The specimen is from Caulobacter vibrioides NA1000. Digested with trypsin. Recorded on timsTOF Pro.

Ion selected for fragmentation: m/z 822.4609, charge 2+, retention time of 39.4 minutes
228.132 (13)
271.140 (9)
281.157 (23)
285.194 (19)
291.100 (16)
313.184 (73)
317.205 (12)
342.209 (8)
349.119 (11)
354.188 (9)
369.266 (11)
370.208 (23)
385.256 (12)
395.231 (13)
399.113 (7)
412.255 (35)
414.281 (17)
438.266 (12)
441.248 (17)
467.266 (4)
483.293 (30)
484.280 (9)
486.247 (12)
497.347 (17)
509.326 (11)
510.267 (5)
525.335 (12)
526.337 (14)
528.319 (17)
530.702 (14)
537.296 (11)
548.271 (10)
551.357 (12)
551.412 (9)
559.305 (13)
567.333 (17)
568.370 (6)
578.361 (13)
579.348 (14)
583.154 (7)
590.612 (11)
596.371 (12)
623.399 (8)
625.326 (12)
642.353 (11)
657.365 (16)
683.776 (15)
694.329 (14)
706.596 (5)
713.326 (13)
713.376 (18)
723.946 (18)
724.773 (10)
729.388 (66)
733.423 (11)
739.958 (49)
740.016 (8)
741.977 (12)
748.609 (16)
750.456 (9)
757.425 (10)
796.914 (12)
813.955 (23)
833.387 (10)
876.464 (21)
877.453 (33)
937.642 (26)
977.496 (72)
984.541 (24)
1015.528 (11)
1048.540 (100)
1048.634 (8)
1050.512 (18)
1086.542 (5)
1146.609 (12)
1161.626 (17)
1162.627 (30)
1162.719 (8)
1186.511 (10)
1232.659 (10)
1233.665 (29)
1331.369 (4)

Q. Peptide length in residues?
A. Length: 16 residues.

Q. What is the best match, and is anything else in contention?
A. IAQVAIATFSNPNGLK
ID confidence: 0.99

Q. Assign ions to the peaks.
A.
1048.540	y_10
313.184	b_3
977.496	y_9
729.388	y_7
412.255	b_4
483.293	b_5
984.541	b_10-H2O
370.208	AQVA internal
813.955	p-NH3^2
876.464	y_8
285.194	a_3
1161.626	y_11
528.319	y_5
657.365	y_13-H2O^2
579.348	b_6-NH3
228.132	QV internal
395.231	b_4-NH3
578.361	b_6-H2O
625.326	y_6-NH3
596.371	b_6
642.353	y_6
1232.659	y_12
750.456	b_8-H2O

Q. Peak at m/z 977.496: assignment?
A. The ion at m/z 977.496 is y_9, corresponding to the last 9 residues (TFSNPNGLK), charge 1+.

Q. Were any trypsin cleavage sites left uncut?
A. Zero missed sites.

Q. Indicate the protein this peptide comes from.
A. Flagellar hook protein FlgE (flgE, P35806), residues 499 to 514.

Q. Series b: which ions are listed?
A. b3, b4, b5 and b6.